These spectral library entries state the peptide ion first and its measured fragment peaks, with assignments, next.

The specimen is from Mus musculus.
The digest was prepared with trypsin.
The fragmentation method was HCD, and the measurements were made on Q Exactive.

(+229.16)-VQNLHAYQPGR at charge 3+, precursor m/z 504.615
[101.071, 5] (immonium Q)
[102.055, 4]
[110.071, 100] (immonium H)
[112.087, 4] (immonium R-NH3)
[114.556, 2]
[114.817, 2]
[114.825, 2]
[115.021, 2]
[115.087, 3]
[116.071, 3]
[136.075, 9] (immonium Y)
[136.356, 2]
[136.626, 2]
[136.663, 2]
[155.081, 2] (int(PG))
[158.092, 6] (y1-NH3)
[164.972, 2]
[165.281, 2]
[165.330, 2]
[165.387, 2]
[166.061, 2]
[172.108, 4]
[173.149, 2]
[175.119, 18] (y1)
[175.156, 2]
[181.097, 2]
[181.108, 3] (int(HA-CO))
[203.639, 2]
[204.064, 2]
[204.131, 2]
[204.210, 2]
[207.113, 2]
[209.103, 6] (int(HA))
[215.114, 3] (y2-NH3)
[230.170, 28] (intact tag)
[236.088, 2]
[248.180, 19]
[257.684, 2]
[257.793, 2]
[257.888, 2]
[258.287, 2]
[258.399, 2]
[258.496, 2]
[269.161, 2]
[301.243, 3] (a1)
[312.166, 17] (y3-NH3)
[329.193, 13] (y3)
[329.238, 9] (b1)
[336.651, 2]
[336.792, 2]
[337.101, 2]
[337.244, 2]
[337.409, 2]
[337.551, 3]
[354.156, 2]
[358.246, 4]
[376.275, 9]
[387.709, 2]
[388.734, 2]
[397.247, 4]
[408.770, 14]
[411.245, 9] (b5 2+)
[414.708, 3] (y7 2+)
[421.251, 2]
[422.767, 13]
[439.241, 3] (y4-H2O)
[446.763, 4] (b6 2+)
[457.251, 2] (y4)
[457.296, 17] (b2)
[458.112, 3]
[458.825, 2]
[459.316, 3]
[459.545, 3]
[478.531, 3]
[486.323, 9]
[487.307, 17]
[490.301, 7]
[528.295, 2] (b7 2+)
[543.344, 9] (a3)
[561.323, 2]
[571.339, 39] (b3)
[579.357, 3]
[620.313, 15] (y5)
[656.428, 12] (a4)
[659.465, 2]
[659.912, 2]
[660.300, 2]
[661.149, 2]
[661.540, 4]
[661.945, 2]
[662.789, 2]
[684.422, 20] (b4)
[691.351, 29] (y6)
[828.410, 8] (y7)
[1030.778, 3]
[1031.533, 3]
[1033.174, 3]
[1033.979, 3]
[1035.623, 2]
[1036.394, 2]
Assignment confidence: very strong

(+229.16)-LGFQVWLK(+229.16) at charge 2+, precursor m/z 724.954
[101.071, 6] (immonium Q)
[102.055, 7]
[110.071, 29]
[114.572, 7]
[114.749, 6]
[114.808, 6]
[114.837, 6]
[114.841, 7]
[114.866, 7]
[114.870, 6]
[120.081, 24] (immonium F)
[136.076, 15]
[136.295, 6]
[136.332, 8]
[136.375, 6]
[136.412, 6]
[136.605, 6]
[136.681, 10]
[136.719, 7]
[159.091, 8] (immonium W)
[164.992, 9]
[165.042, 7]
[165.092, 6]
[165.249, 6]
[165.299, 7]
[165.349, 7]
[165.399, 8]
[165.557, 7]
[173.149, 11]
[175.119, 8]
[186.152, 8]
[203.594, 6]
[203.662, 9]
[203.672, 6]
[204.083, 6]
[204.231, 9]
[230.170, 100] (intact tag)
[236.237, 7]
[248.180, 32]
[257.723, 6]
[257.819, 9]
[257.916, 7]
[258.112, 7]
[258.420, 11]
[258.519, 9]
[315.259, 20] (a1)
[336.535, 6]
[336.679, 10]
[337.427, 8]
[337.448, 7]
[337.575, 9]
[337.596, 8]
[338.034, 7]
[343.254, 23] (b1)
[351.730, 6]
[376.275, 56] (y1)
[400.275, 15] (b2)
[458.172, 8]
[458.401, 8]
[459.127, 6]
[459.361, 8]
[459.596, 10]
[489.358, 21] (y2)
[507.316, 10]
[519.349, 6] (a3)
[547.344, 16] (b3)
[567.546, 9]
[571.849, 9]
[615.365, 10]
[618.380, 7]
[647.405, 10]
[659.539, 6]
[659.593, 6]
[659.935, 9]
[659.993, 10]
[660.389, 9]
[661.187, 6]
[661.593, 9]
[661.652, 10]
[662.003, 6]
[662.854, 6]
[675.392, 31]
[675.445, 12]
[746.475, 9]
[774.460, 14]
[902.565, 8] (y5)
[960.548, 14] (b6)
[1030.103, 7]
[1030.873, 12]
[1031.644, 7]
[1031.761, 9]
[1032.528, 6]
[1033.323, 12]
[1034.112, 12]
[1038.156, 6]
[1073.630, 8] (b7)
[1106.651, 8] (y7)
[1290.777, 6]
[1291.767, 12]
[1293.781, 10]
Assignment confidence: very strong

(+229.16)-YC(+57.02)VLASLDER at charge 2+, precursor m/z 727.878
[101.071, 1]
[101.116, 1]
[102.055, 2] (immonium E)
[110.071, 4]
[112.087, 6] (immonium R-NH3)
[113.071, 1]
[115.087, 3]
[116.071, 5]
[120.081, 3]
[133.043, 2] (immonium C(cam))
[136.075, 4] (immonium Y)
[136.659, 1]
[154.061, 2]
[157.108, 2] (y1-H2O)
[158.092, 7] (y1-NH3)
[159.076, 1] (int(AS))
[169.133, 2]
[172.071, 2]
[173.128, 2] (int(SL-CO))
[173.149, 3]
[175.119, 45] (y1)
[175.156, 1]
[176.159, 2]
[186.153, 3]
[188.159, 4]
[201.123, 2] (int(SL))
[217.082, 2] (int(DE-CO))
[226.118, 2]
[227.102, 2]
[229.118, 2] (int(LD))
[230.170, 49] (intact tag)
[232.111, 3] (int(C(+57.02)V-CO))
[244.129, 1]
[245.076, 3] (int(DE))
[248.180, 6]
[252.097, 2]
[254.149, 2]
[258.382, 1]
[260.106, 4] (int(C(+57.02)V))
[269.124, 6]
[286.151, 6] (y2-H2O)
[287.134, 7] (y2-NH3)
[304.161, 100] (y2)
[312.671, 2]
[316.150, 1] (int(SLD))
[330.234, 2]
[343.253, 2]
[358.228, 5]
[365.238, 9] (a1)
[373.190, 2] (int(C(+57.02)VL))
[376.275, 3]
[383.211, 1]
[384.150, 2]
[393.233, 12] (b1)
[402.161, 3] (y3-NH3)
[411.235, 2]
[419.188, 2] (y3)
[428.261, 2]
[458.114, 1]
[459.515, 1]
[462.252, 2]
[471.313, 2]
[525.268, 6] (a2)
[541.345, 9]
[553.263, 19] (b2)
[561.323, 2]
[572.360, 2]
[619.305, 2] (y5)
[624.337, 9] (a3)
[652.331, 24] (b3)
[659.901, 2]
[661.559, 1]
[685.443, 1]
[690.340, 4] (y6)
[737.420, 3] (a4)
[765.415, 19] (b4)
[803.425, 5] (y7)
[808.458, 2] (a5)
[836.451, 14] (b5)
[895.488, 2] (a6)
[902.490, 4] (y8)
[905.474, 5] (b6-H2O)
[914.512, 5]
[923.484, 10] (b6)
[984.542, 1]
[1018.554, 2] (b7-H2O)
[1027.594, 2]
[1030.826, 1]
[1031.582, 2]
[1036.565, 1] (b7)
[1062.522, 8] (y9)
[1151.594, 16] (b8)
[1225.584, 5]
[1279.599, 2]
[1280.607, 2]
[1282.607, 2]
[1296.619, 5]
[1297.617, 12]
[1299.626, 6]
[1300.623, 8]
Assignment confidence: very strong

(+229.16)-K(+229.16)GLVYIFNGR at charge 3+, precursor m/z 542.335
[100.051, 4]
[110.071, 26]
[112.087, 19] (immonium R-NH3)
[115.087, 5]
[116.071, 9]
[120.081, 70] (immonium F)
[136.075, 35] (immonium Y)
[158.092, 27] (y1-NH3)
[172.071, 16]
[172.107, 4]
[173.149, 9]
[175.119, 46] (y1)
[176.159, 6]
[186.152, 6]
[188.159, 9]
[198.087, 4]
[215.113, 9] (y2-NH3)
[229.166, 5]
[230.170, 83] (intact tag)
[232.140, 9] (y2)
[243.108, 5]
[247.196, 5]
[248.180, 100]
[249.159, 10]
[262.118, 7]
[277.154, 5]
[280.219, 19]
[294.216, 6] (b1 2+)
[308.730, 12]
[312.130, 8]
[322.727, 27] (b2 2+)
[329.156, 13] (y3-NH3)
[329.238, 7]
[346.183, 7] (y3)
[349.243, 6]
[364.771, 4]
[365.272, 64]
[376.275, 18]
[377.238, 16]
[379.269, 54] (b3 2+)
[414.806, 33]
[428.305, 9]
[428.804, 64] (b4 2+)
[429.246, 5]
[430.301, 4]
[459.197, 6]
[463.306, 7]
[476.223, 6] (y4-NH3)
[476.306, 16]
[485.782, 11]
[488.342, 4]
[489.359, 4]
[493.251, 20] (y4)
[496.338, 23]
[509.834, 6]
[510.335, 84] (b5 2+)
[536.661, 6] (precursor-NH3 3+)
[552.880, 9]
[563.301, 6]
[566.877, 28] (b6 2+)
[574.799, 5]
[575.300, 6]
[603.327, 4]
[606.334, 18] (y5)
[610.373, 5]
[614.369, 39]
[615.372, 43]
[640.411, 8] (b7 2+)
[661.373, 4]
[662.368, 5]
[689.361, 6]
[698.420, 8]
[699.469, 4]
[700.464, 4]
[727.455, 7]
[728.457, 19]
[729.536, 4] (a3)
[733.937, 24]
[734.436, 40]
[735.941, 39]
[757.531, 7] (b3)
[769.397, 29] (y6)
[784.474, 16]
[785.478, 37]
[856.599, 8] (b4)
[862.536, 4]
[868.465, 16] (y7)
[871.525, 4]
[898.516, 5]
[899.520, 21]
[901.418, 6]
[970.559, 7]
[981.549, 4] (y8)
[1019.662, 8] (b5)
[1038.571, 19] (y9)
[1148.589, 4]
[1308.743, 7]
[1310.741, 16]
[1314.762, 12]
[1316.759, 11]
Assignment confidence: very strong